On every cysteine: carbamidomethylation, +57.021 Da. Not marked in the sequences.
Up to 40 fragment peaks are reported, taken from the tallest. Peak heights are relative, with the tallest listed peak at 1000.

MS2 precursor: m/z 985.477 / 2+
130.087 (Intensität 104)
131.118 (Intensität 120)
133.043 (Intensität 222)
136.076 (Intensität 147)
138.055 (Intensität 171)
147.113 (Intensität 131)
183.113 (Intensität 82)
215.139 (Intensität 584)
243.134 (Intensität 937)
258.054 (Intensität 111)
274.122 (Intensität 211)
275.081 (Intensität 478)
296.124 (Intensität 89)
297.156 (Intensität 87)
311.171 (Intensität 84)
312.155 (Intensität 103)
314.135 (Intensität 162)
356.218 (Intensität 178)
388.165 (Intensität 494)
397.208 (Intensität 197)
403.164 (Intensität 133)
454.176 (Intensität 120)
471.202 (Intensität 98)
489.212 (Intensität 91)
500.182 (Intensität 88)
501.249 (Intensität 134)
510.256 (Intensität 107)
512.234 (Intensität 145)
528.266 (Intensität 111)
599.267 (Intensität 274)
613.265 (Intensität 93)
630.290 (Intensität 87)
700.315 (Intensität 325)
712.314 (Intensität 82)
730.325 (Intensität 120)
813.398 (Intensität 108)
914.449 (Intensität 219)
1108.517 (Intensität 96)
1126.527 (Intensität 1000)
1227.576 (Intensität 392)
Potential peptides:
  LEICNLTPDTLTSDSYK, probability 99%
PTMs: only the fixed ones; Calculated mass: 1968.9350 Da; Bond coverage: 12 of 16; Protein: Calpain-2 catalytic subunit (CAPN2, F6PGW8); Position in protein: 338-354; Taxon: Equus caballus; Precursor neutral mass: 1968.939 Da; Stretches of unproven order: L1-E2, C4-N5, P8-D9, S15-Y16
Fragment matches: {"y1-NH3": 130.087, "imm(C(cam))": 133.043, "imm(Y)": 136.076, "y1": 147.113, "a2": 215.139, "b2": 243.134, "internal IC": 274.122, "internal CN": 275.081, "internal TPD-H2O": 296.124, "internal TPD": 314.135, "b3": 356.218, "internal ICN": 388.165, "y3": 397.208, "internal EIC": 403.164, "internal CNLT": 489.212, "internal ICNL": 501.249, "y4": 512.234, "internal PDTLT": 528.266, "y5": 599.267, "b5-NH3": 613.265, "b5": 630.290, "y6": 700.315, "y7": 813.398, "y8": 914.449, "y10-H2O": 1108.517, "y10": 1126.527, "y11": 1227.576}

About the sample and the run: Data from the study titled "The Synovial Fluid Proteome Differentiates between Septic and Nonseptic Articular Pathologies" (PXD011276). The biological source of the sample is Equus caballus. The study profiles the equine synovial fluid proteome to find protein markers that separate septic from non-septic joint disease, and osteoarthritis from osteochondrosis. Synovial fluid from clinically diagnosed horses and from healthy abattoir joints was compared by label-free quantitative proteomics. The runs here cover the healthy, osteoarthritis and osteochondrosis groups. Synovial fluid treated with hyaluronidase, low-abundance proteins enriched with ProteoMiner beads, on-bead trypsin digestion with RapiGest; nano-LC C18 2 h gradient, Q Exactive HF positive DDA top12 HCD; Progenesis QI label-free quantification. Sample conditions: material: synovial fluid; health: osteoarthritis; extract: ProteoMiner low-abundance protein enrichment, on-bead tryptic digest. Digestion was done with trypsin.